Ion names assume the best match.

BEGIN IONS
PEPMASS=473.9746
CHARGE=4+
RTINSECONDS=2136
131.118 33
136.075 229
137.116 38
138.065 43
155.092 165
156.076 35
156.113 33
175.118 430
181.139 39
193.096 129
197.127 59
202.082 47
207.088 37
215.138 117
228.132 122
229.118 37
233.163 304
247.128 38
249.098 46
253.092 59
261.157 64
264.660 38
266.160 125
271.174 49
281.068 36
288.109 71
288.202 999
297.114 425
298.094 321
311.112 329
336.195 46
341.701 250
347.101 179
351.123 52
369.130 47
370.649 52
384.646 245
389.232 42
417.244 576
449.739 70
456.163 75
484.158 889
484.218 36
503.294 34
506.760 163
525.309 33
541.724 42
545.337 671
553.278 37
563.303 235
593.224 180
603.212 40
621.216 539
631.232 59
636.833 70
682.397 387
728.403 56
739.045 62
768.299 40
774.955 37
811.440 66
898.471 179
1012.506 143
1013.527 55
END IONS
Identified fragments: y1 at 175.118, internal NS at 202.082, internal LN at 228.132, internal FL-CO at 233.163, internal DH at 253.092, internal FL at 261.157, y4-NH3++ at 264.660, internal HK at 266.160, y2-NH3 at 271.174, y2 at 288.202, b2 at 298.094, b5++ at 311.112, y5++ at 341.701, internal C(cam)AD at 347.101, b3-H2O at 351.123, b3 at 369.130, b6++ at 384.646, y3 at 417.244, y7++ at 449.739, a4 at 456.163, b4 at 484.158, y8++ at 506.760, b9++ at 541.724, y4 at 545.337, y9++ at 563.303, a5 at 593.224, b5-H2O at 603.212, b5 at 621.216, y10++ at 636.833, y5 at 682.397, y6 at 811.440, y7 at 898.471, y8 at 1012.506
Best match: HC(cam)ADHFLNSEHKEIR
Confidence in the match: almost certain, 99%
Elemental formula: C80H121N27O25S | Error: -2.9 ppm | Intensity explained: 78% | Bond coverage: 13 of 14 | Protein's organism: Homo sapiens | Measured neutral mass: 1891.869 Da | Order taken from the database: H1-C2

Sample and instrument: This sample is of Homo sapiens origin. Conditions of this sample: strain: HEK293; material: NOX4 co-immunoprecipitate from cell lysate; treatment: bait: anti-NOX4 antibody; mixed: NOX4 overexpressing versus control HEK293 cells; fraction: gel slice 08. Enzyme used for proteolysis: trypsin. Method used for fragmentation: HCD.